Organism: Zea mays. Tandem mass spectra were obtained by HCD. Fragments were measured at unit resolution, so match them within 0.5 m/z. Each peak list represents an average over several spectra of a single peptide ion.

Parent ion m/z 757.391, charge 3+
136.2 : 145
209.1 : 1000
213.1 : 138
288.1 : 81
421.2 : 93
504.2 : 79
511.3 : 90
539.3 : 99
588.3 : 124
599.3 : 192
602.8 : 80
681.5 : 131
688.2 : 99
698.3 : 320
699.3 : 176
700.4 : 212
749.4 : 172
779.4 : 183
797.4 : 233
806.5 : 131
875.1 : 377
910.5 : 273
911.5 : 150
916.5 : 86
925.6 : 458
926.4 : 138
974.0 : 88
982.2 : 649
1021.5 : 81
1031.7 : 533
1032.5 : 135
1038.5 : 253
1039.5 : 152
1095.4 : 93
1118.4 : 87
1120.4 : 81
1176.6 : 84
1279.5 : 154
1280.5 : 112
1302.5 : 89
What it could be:
1. AHVLTHDTGYHQLVSHWLR, probability 99%
Chemical formula: C103H152N32O27 | Intensity explained: 75%
Annotation: {"209.1": "b2+", "982.2": "y16++", "1031.7": "y17++", "925.6": "y15++", "875.1": "y14++", "698.3": "y5+", "910.5": "y7+", "1038.5": "y8+", "797.4": "y6+", "779.4": "y6-H2O+", "699.3": "y5+ isotope", "1039.5": "y8+ isotope", "911.5": "y7+ isotope", "136.2": "imm Y", "806.5": "y13++", "588.3": "y9++", "688.2": "y17+++", "539.3": "b10-H2O++", "1095.4": "b10+", "421.2": "b4+", "916.5": "y15-H2O++", "288.1": "y2+", "1021.5": "y8-NH3+", "504.2": "b5-H2O+"}